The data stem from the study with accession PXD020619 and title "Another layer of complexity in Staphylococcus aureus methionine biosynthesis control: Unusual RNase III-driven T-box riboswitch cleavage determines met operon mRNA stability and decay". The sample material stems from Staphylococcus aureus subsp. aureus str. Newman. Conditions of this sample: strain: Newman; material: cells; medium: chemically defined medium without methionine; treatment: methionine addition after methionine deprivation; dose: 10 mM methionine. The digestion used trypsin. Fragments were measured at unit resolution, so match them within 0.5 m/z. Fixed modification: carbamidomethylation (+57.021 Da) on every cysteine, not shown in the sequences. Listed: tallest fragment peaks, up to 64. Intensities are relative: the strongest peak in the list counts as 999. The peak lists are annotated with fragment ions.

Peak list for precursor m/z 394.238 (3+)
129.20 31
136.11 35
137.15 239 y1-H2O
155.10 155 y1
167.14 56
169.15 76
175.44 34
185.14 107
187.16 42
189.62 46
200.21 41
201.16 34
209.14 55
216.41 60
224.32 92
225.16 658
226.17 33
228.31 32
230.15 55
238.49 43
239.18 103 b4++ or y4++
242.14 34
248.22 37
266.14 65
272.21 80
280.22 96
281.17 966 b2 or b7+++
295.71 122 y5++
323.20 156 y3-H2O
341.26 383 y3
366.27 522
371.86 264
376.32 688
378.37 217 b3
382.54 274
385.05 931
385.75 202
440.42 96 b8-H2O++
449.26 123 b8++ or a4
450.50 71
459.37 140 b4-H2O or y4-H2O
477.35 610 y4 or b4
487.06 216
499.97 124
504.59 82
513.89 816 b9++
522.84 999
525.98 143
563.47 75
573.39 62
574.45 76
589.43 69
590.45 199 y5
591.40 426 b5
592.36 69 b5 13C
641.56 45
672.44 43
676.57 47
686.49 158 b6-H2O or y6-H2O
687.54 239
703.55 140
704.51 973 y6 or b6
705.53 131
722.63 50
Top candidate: R[+10.0083]NPVNIK[+8.0142]GEK[+8.0142] (0.99)
Molecular formula: C31[13C]18H87N9[15N]8O15; Calculated monoisotopic mass: 1179.6934 Da; Protein: succinate dehydrogenase (sdhB, A0A0H3KFW0); Position in protein: 61-70; Neutral mass: 1179.692 Da